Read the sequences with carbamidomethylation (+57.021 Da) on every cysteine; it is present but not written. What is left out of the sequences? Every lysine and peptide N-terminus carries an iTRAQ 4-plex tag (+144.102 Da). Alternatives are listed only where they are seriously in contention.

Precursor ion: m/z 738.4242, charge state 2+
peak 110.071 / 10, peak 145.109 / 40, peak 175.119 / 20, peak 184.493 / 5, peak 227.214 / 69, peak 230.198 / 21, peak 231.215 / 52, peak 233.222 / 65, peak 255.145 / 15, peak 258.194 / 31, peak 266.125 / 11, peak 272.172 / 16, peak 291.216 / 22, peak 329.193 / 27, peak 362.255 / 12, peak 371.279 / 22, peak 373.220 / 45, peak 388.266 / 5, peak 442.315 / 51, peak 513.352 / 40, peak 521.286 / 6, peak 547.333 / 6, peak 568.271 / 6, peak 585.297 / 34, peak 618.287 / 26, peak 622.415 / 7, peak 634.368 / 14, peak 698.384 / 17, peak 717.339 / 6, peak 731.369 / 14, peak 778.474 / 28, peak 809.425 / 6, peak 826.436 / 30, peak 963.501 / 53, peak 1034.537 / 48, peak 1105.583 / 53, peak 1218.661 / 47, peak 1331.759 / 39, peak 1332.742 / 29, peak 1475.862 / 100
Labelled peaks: y1+ (175.119) | y2+ (272.172) | y3+ (373.220) | y5+ (585.297) | y6+ (698.384) | y7+ (826.436) | y8+ (963.501) | y9+ (1034.537) | y10+ (1105.583) | y11+ (1218.661) | b1+ (258.194) | b2+ (371.279) | b3+ (442.315) | b4+ (513.352) | b6+ (778.474) | y2-NH3+ (255.145) | y5-NH3+ (568.271) | a1+ (230.198) | int. HQ (266.125) | imm H (110.071) | cleaved tag (145.109)
Putative peptide: LLAAHQLPDTPR [99%]
Modifications: only the fixed ones | Matched intensity: 56% | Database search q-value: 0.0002 | Stretches of unproven order: P8-D9

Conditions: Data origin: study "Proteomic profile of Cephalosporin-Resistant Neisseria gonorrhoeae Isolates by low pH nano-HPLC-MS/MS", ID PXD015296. Organism: Neisseria gonorrhoeae. The digesting enzyme was trypsin. Instrument | Q Exactive.